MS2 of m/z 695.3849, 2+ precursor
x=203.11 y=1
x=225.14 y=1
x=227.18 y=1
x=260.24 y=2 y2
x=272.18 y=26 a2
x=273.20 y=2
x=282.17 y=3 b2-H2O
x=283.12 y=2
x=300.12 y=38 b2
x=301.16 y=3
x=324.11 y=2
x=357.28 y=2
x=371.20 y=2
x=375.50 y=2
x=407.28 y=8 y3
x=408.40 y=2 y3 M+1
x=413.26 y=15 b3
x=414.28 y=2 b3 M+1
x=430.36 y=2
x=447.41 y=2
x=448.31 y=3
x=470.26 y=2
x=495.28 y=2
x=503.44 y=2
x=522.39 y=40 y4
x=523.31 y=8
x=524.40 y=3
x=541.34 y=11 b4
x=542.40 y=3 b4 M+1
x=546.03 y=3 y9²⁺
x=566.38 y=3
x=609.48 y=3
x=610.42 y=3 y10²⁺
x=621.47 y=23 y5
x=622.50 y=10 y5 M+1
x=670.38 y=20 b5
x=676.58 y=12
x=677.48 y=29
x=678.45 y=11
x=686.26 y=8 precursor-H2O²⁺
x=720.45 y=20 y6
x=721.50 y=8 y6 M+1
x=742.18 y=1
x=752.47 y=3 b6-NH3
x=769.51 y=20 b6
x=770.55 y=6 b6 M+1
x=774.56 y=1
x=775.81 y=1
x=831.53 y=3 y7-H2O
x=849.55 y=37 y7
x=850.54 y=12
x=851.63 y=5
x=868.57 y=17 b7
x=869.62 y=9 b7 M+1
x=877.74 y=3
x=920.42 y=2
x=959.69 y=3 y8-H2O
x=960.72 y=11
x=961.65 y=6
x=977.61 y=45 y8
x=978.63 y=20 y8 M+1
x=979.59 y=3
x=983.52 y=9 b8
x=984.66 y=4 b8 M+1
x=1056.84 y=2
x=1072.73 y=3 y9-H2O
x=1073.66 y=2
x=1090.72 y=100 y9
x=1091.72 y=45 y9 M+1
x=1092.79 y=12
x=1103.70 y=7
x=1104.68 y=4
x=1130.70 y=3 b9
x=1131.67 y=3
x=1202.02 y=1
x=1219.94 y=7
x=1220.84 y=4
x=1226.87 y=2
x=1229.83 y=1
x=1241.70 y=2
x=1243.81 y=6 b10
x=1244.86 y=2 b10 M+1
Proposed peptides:
* (+57.02)-LELQEVVDFLK: 0.30
* LE(+57.02)LQEVVDFLK: 0.30
The site of the modification is ambiguous.
Neutral mass: 1388.755 Da

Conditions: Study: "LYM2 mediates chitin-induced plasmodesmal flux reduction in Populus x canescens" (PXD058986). Sampled organism(s): Populus tremula x Populus alba. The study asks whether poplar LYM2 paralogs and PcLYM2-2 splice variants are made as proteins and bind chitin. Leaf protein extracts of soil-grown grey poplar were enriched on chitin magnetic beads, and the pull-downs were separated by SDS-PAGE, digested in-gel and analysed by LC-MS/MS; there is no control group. The sample: strain: INRA 717-1B4; material: leaf; extract: chitin bead affinity pull-down, SDS-PAGE gel slice in-gel tryptic digest. The digest was prepared with trypsin. Instrument of acquisition: LTQ Orbitrap Velos. MS2 resolution: low (0.5 m/z tolerance).